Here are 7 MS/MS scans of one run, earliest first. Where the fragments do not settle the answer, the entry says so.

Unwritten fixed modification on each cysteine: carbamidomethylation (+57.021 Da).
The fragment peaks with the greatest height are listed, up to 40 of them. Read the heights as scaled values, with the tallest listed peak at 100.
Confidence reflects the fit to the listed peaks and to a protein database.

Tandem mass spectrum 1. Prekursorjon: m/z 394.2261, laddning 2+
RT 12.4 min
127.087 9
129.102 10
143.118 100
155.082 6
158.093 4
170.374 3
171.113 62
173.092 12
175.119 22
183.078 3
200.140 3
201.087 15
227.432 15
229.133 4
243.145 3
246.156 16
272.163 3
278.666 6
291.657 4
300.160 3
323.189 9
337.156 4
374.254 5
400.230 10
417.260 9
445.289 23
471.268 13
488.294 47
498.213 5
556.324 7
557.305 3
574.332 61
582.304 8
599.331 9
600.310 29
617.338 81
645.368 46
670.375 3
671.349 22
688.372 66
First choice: VAEAK[+43.0058]AR
ID confidence: 90%
Also possible: none
Ions assigned:
* 143.118 = a2
* 158.093 = y1-NH3
* 171.113 = b2
* 173.092 = internal AE-CO
* 175.119 = y1
* 183.078 = internal AE-H2O
* 201.087 = internal AE
* 229.133 = y2-NH3
* 243.145 = internal AK[+43.0058]
* 246.156 = y2
* 272.163 = a3
* 300.160 = b3
* 400.230 = y3-NH3
* 417.260 = y3
* 471.268 = y4-NH3
* 488.294 = y4
* 599.331 = y5-H2O
* 600.310 = y5-NH3
* 617.338 = y5
* 671.349 = y6-NH3
* 688.372 = y6

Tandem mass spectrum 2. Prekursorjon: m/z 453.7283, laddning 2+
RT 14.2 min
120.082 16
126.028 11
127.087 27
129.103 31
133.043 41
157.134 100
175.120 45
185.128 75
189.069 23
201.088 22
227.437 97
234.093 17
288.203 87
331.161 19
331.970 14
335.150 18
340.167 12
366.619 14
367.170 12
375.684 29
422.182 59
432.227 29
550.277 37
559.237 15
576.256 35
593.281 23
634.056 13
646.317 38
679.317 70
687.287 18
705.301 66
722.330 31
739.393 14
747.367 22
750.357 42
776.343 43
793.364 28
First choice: [+43.0058]-LAEKSCR
ID confidence: 45%
Also possible: LAEK[+43.0058]SCR (40%); none of these (15%)
Ions assigned, taking the likeliest candidate:
* 129.103 = a1
* 133.043 = imm(C(cam))
* 175.120 = y1
* 331.161 = y5-H2O++
* 335.150 = y2
* 340.167 = y5++
* 367.170 = y6-NH3++
* 375.684 = y6++
* 422.182 = y3
* 550.277 = y4
* 679.317 = y5
* 750.357 = y6

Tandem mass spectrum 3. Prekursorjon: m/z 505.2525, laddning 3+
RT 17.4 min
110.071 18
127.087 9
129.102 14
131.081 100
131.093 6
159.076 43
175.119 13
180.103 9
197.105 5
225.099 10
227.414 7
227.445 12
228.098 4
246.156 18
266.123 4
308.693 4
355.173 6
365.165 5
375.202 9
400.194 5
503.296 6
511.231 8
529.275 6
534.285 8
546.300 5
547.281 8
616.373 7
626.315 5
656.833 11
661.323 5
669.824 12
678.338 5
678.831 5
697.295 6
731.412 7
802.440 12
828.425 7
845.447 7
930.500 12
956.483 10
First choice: none found

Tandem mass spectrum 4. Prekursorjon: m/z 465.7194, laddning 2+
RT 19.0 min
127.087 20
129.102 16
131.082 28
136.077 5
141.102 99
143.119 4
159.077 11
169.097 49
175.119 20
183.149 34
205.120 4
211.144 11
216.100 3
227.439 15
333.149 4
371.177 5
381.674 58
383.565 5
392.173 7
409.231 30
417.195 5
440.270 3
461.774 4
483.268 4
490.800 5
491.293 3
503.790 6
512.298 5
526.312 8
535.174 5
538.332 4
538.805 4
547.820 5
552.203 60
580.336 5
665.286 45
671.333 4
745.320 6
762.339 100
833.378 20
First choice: PAPLCCGR
ID confidence: 99%
Also possible: none
Ions assigned:
* 141.102 = a2
* 169.097 = b2
* 175.119 = y1
* 183.149 = internal PL-CO
* 211.144 = internal PL
* 333.149 = y5++
* 371.177 = internal PLC
* 381.674 = y6++
* 392.173 = y3
* 417.195 = y7++
* 535.174 = y4-NH3
* 552.203 = y4
* 665.286 = y5
* 745.320 = y6-NH3
* 762.339 = y6
* 833.378 = y7

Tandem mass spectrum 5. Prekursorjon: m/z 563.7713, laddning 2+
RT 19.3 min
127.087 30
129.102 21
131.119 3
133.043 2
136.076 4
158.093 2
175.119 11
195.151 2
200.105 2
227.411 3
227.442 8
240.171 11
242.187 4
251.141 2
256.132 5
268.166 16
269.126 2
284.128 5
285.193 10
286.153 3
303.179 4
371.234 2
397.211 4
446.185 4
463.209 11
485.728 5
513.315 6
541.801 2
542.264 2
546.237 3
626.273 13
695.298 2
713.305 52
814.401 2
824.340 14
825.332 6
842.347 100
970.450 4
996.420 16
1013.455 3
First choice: LK[+43.0058]ESYCQR
ID confidence: 65%
Also possible: [+43.0058]-LKESYCQR (15%); none of these (20%)
Ions assigned, taking the likeliest candidate:
* 133.043 = imm(C(cam))
* 136.076 = imm(Y)
* 158.093 = y1-NH3
* 175.119 = y1
* 251.141 = b4++
* 268.166 = b2-NH3
* 285.193 = b2
* 286.153 = y2-NH3
* 303.179 = y2
* 397.211 = b3-NH3
* 446.185 = y3-NH3
* 463.209 = y3
* 626.273 = y4
* 695.298 = y5-H2O
* 713.305 = y5
* 824.340 = y6-H2O
* 842.347 = y6
* 996.420 = y7-NH3
* 1013.455 = y7

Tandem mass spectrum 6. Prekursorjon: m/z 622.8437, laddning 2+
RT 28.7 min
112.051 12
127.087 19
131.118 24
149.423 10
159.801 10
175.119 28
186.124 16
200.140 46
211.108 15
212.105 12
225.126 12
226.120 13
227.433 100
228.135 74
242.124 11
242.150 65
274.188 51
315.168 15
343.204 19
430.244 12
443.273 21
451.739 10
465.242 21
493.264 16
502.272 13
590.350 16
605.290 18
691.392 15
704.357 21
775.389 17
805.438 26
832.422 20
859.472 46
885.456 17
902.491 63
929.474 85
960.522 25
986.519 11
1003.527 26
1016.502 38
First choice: LQTPNTFPK[+43.0058]R
ID confidence: 90%
Also possible: none
Ions assigned:
* 175.119 = y1
* 225.126 = b2-NH3
* 242.150 = b2
* 343.204 = b3
* 443.273 = y3
* 451.739 = y7++
* 493.264 = y8-H2O++
* 502.272 = y8++
* 590.350 = y4
* 691.392 = y5
* 805.438 = y6
* 885.456 = y7-NH3
* 902.491 = y7
* 986.519 = y8-NH3
* 1003.527 = y8

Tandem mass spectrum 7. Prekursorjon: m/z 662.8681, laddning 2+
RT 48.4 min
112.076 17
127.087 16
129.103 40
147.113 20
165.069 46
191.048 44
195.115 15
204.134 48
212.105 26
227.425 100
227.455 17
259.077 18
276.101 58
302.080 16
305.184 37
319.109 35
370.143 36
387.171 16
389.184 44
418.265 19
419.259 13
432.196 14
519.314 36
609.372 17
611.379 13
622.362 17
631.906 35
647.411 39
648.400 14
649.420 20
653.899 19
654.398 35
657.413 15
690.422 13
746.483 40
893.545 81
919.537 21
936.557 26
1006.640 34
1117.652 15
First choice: [+43.0058]-M[+15.9949]QIFVKTLTGK
ID confidence: 90%
Also possible: none
Ions assigned:
* 129.103 = y1-H2O
* 147.113 = y1
* 191.048 = b1
* 204.134 = y2
* 302.080 = b2-NH3
* 305.184 = y3
* 319.109 = b2
* 418.265 = y4
* 432.196 = b3
* 519.314 = y5
* 647.411 = y6
* 746.483 = y7
* 893.545 = y8
* 1006.640 = y9
* 1117.652 = y10-NH3

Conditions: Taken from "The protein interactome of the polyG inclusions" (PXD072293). The sample was obtained from Homo sapiens. Proteins were digested with trypsin. Precursors were fragmented using HCD; instrument: timsTOF Pro.